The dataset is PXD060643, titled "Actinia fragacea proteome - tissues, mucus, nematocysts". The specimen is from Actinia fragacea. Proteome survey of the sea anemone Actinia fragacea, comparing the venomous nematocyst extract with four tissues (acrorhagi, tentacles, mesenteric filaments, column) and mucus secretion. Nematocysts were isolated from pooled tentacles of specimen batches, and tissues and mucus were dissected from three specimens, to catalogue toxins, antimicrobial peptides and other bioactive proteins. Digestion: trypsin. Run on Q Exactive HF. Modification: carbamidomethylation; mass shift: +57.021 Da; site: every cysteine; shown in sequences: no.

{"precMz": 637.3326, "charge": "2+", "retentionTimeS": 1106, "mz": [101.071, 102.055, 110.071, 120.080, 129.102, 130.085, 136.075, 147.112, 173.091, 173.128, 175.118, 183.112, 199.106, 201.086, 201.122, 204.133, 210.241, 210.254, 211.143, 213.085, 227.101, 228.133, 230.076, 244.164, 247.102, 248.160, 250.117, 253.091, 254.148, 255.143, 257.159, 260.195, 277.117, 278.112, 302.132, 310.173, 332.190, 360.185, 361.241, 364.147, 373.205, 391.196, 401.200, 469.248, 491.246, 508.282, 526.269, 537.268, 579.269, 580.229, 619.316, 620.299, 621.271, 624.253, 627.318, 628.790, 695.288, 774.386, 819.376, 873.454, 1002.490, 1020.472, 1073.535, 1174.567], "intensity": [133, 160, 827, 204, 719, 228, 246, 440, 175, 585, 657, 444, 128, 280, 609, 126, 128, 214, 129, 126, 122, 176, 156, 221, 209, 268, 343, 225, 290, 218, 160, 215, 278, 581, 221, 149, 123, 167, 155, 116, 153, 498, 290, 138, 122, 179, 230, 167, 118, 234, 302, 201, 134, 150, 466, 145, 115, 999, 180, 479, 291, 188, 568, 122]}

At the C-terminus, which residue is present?
Lysine, i.e. K.

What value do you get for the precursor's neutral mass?
From (m/z − 1.00728) × 2 we get 1272.651 Da.

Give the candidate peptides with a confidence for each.
#1 VTAEVFTGHQGK - confident, 99%

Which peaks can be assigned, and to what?
y1	147.11
y2	204.13
y3	332.19
y4	469.25
y5	526.27
y6	627.32
y7	774.39
y8	873.45
y9	1002.49
y10	1073.54
y10++	537.27
y11	1174.57
b2	201.12
b4	401.20
y1-H2O	129.10
y1-NH3	130.09
b2-H2O	183.11
b3-H2O	254.15
a2	173.13
a3	244.16
a4	373.21
internal TA	173.09
internal AE	201.09
internal TAE	302.13
Imm-Q	101.07
Imm-E	102.06
Imm-H	110.07
Imm-F	120.08

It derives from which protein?
ATP synthase subunit beta (LOC116305101, A0A6P8IV21, Actinia tenebrosa), residues 497 to 508.

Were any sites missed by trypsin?
There are none.

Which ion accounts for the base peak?
Ion: y7. m/z: 774.386. Corresponds to the last 7 residues (FTGHQGK), charge 1+.